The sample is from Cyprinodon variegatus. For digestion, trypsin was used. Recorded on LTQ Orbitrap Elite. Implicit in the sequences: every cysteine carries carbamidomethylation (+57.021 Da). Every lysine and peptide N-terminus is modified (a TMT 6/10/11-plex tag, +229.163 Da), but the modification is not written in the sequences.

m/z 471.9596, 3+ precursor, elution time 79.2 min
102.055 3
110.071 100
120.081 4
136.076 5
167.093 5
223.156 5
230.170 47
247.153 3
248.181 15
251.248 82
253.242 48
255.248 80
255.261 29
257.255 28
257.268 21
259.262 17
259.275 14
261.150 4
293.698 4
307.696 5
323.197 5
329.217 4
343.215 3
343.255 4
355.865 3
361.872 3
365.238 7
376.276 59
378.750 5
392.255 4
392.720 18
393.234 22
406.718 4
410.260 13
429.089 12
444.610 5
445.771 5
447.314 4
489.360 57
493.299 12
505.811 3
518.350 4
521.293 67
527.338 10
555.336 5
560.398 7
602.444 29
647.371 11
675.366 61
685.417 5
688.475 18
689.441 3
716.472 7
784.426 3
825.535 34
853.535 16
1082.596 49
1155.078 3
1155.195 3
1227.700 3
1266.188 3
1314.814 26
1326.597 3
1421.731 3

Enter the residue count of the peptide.
Peptide length = 8 residues.

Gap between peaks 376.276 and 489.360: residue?
Difference 113.084, in line with leucine or isoleucine (L/I) (residue mass 113.084).

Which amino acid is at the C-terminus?
K, that is, lysine.

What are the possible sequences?
YQPGHLLK
Confidence: secure, 99%

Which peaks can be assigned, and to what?
110.07 (imm(H)), 136.08 (imm(Y)), 230.17 (tag ion), 365.24 (a1), 376.28 (y1), 393.23 (b1), 406.72 (b5²⁺), 489.36 (y2), 493.30 (a2), 521.29 (b2), 602.44 (y3), 647.37 (a4), 675.37 (b4)